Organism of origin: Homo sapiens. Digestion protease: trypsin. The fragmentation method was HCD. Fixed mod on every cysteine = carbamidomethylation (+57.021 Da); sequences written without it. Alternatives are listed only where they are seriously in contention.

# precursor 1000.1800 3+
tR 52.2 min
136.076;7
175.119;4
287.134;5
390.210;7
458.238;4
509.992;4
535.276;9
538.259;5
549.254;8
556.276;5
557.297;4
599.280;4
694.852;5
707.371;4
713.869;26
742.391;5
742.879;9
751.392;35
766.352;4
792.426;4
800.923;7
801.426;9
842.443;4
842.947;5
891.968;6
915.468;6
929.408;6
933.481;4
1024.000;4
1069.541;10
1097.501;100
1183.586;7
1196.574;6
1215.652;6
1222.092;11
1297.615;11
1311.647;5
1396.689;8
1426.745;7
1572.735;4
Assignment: [+42.0106]-EIAEAYLGKTVTNAVVTVPAYFNDSQR
Probability: 0.90
Modified residues: acetylation on the N-terminus; Formula: C134H208N34O44; Theoretical neutral mass: 2997.5084 Da; Share of listed intensity explained: 47%; Bond coverage: 8 of 26; Protein: Heat shock cognate 71 kDa protein (HSPA8, P11142); Location: 129-155; Protein's organism: Homo sapiens; Neutral mass: 2997.518 Da; Stretches of unproven order: E1-V15, P19-A20, F22-D24, S25-Q26
Annotation:
ion	m/z
y1 +R	175.12
y3 +SQ	390.21
y6 +FND	766.35
y7 +Y	929.41
y9 +PA	1097.50
y9++	549.25
y10 +V	1196.57
y11 +T	1297.62
y12 +V	1396.69
b5-H2O	538.26
b16-H2O++	842.44
b16-NH3++	842.95
internal TNA	287.13
imm(Y)	136.08